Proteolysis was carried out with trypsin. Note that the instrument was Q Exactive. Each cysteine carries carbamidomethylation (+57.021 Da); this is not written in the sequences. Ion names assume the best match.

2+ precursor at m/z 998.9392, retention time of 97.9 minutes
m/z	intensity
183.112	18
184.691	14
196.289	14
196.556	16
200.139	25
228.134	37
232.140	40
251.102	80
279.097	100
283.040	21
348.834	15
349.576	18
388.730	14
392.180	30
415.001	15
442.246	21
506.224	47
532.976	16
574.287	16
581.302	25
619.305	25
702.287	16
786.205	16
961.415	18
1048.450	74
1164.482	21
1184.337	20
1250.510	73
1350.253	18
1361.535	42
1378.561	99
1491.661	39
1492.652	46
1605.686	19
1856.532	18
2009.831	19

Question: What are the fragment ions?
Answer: 232.140 -> y2, 581.302 -> y5, 961.415 -> y8, 1048.450 -> y9, 1250.510 -> y11, 1378.561 -> y12, 1491.661 -> y13, 1605.686 -> y14, 279.097 -> b2, 392.180 -> b3, 506.224 -> b4, 619.305 -> b5, 1361.535 -> y12-NH3, 251.102 -> a2, 200.139 -> internal-LN-CO, 228.134 -> internal-LN, 1492.652 -> y13 M+1

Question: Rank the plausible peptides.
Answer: DYLNIQSDSGCYSYVGR
How sure: confident

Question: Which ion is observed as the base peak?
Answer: Assignment for m/z 279.097: b2, i.e. the first 2 residues (DY), charge 1+.

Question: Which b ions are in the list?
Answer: b2, b3, b4 and b5.

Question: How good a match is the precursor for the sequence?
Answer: The error is +0.3 ppm, given a calculated m/z of 998.9389.

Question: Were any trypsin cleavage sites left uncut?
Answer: No, none.